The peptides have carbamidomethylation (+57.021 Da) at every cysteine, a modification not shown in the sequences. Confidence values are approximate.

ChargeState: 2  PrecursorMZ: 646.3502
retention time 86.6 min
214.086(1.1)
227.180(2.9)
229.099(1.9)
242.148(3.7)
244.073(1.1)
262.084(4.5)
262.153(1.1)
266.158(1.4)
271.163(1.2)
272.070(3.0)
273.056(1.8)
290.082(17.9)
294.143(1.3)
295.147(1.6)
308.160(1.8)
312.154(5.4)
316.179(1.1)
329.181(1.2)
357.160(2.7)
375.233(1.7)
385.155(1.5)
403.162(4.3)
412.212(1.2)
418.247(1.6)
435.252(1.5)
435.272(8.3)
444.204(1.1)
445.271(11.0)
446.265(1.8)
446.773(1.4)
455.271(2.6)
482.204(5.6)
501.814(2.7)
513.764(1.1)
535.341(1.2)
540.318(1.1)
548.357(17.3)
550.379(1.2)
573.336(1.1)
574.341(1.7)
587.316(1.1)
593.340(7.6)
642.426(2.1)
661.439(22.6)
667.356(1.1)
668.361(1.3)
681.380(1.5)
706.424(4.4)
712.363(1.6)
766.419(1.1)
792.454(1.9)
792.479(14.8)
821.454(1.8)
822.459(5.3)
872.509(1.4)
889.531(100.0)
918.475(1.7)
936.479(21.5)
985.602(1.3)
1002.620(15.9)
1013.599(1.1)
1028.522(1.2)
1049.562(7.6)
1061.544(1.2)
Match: ECLPMIIFLR
Match confidence: high
Alternatives: n/a
PTMs: only the fixed ones; Calculated monoisotopic mass: 1290.6828 Da; Precursor error: +2.3 ppm; Matched intensity: 68%; Cleavages seen: 6 of 9; Observed mass: 1290.686 Da
Identified fragments:
ion	m/z
y7	889.531
y5	661.439
b2	290.082
y4	548.357
y8	1002.620
y6	792.479
y7^2	445.271
y3	435.272
b4-H2O	482.204
a2	262.084
b3	403.162
b2-H2O	272.070
y8^2	501.814
internal-LPMI	455.271
internal-PM	229.099
y3-NH3	418.247
b3-H2O	385.155
y7-NH3	872.509
y8-NH3	985.602
Further peaks fit a co-eluting peptide: GALIDDIFALSR [z=2] - y2 262.153, y3 375.233, y5 593.340, y6 706.424, y7 821.454, y8 936.479, y9 1049.562

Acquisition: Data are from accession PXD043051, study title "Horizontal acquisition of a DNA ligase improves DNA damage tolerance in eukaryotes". Sample source (organism): Adineta vaga. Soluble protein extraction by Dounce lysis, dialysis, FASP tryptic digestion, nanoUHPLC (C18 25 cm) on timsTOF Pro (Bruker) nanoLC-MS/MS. The sample: material: whole animal soluble protein extract. Enzymatic digestion was performed using trypsin. For these measurements the instrument was timsTOF Pro.